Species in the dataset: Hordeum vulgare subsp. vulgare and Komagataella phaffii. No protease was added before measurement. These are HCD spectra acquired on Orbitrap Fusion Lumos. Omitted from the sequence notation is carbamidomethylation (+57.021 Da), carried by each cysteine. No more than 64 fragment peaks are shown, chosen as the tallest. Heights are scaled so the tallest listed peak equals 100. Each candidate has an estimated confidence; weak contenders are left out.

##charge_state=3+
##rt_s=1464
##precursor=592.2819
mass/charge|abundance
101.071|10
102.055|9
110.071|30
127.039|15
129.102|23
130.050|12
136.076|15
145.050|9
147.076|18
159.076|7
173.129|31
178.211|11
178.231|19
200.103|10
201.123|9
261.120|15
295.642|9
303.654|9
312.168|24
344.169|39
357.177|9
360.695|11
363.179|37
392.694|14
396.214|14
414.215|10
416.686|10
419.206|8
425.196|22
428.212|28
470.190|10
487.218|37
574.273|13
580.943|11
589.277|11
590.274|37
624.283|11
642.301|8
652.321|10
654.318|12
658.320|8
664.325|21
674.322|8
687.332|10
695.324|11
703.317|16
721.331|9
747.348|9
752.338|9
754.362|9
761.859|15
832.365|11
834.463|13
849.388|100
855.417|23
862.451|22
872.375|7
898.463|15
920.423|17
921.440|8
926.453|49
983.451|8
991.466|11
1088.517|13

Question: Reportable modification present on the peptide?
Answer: Yes, the peptide carries oxidation on M4.

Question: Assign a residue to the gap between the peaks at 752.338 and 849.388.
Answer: Peak-to-peak difference 97.050; matches proline (P), residue mass 97.053.

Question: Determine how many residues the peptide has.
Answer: Number of residues: 17.

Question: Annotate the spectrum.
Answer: y8 = 849.39; b9 = 926.45; b6++ = 344.17; PGAH internal = 363.18; b5 = 590.27; y4 = 487.22; imm. H = 110.07; b8++ = 428.21; b8 = 855.42; b9-CH4SO = 862.45; y8++ = 425.20; y1 = 147.08; y9 = 920.42; a9 = 898.46; y2 = 261.12; b7++ = 392.69; y11 = 1088.52; y1-NH3 = 130.05; PGAHPE internal = 589.28; y6 = 695.32; y8-NH3 = 832.37; y5 = 624.28; y10 = 991.47; y8-NH3++ = 416.69; imm. Q = 101.07; y4-NH3 = 470.19; b6 = 687.33; b5++ = 295.64; imm. E = 102.06; y7 = 752.34; b8-H2O++ = 419.21

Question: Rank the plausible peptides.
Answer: {"TRQM(+15.99)GPPAAPGAHPENQ": "high, 99%"}

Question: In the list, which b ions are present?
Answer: b5, b6, b7, b8 and b9.

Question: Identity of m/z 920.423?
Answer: m/z: 920.423 | Ion: y9 | Description: the last 9 residues (APGAHPENQ), charge 1+

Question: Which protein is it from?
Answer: GRAM domain-containing protein (LOC123453125, A0A8I6XZ03, Hordeum vulgare), residues 117 to 133 (shared; other genes: 1).

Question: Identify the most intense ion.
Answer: At m/z 849.388 the ion is y8, which denotes the last 8 residues (PGAHPENQ), charge 1+.